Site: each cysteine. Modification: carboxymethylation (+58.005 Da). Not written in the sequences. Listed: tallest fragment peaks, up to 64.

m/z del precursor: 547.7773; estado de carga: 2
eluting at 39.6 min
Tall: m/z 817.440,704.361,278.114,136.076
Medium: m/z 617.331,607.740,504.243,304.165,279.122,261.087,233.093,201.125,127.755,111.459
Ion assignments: 304.165 -> y2; 504.243 -> y4; 617.331 -> y5; 704.361 -> y6; 817.440 -> y7; 278.114 -> b2; 261.087 -> b2-NH3; 201.125 -> int(IS); 136.076 -> immonium Y
Putative peptide: YNISLAEER
Confidence: confident, 99%
Modifications: none
Calculated monoisotopic mass: 1093.5404 Da
Precursor error: -0.3 ppm
Cleavages seen: 5 of 8
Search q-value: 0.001
Source protein: E1.3.3.6 (MEDL_4400, A0A8S3PY99)
Taxon: Mytilus edulis

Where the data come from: Material from Mytilus edulis was analysed. Digestion protease: trypsin. Spectrometer: Orbitrap Fusion.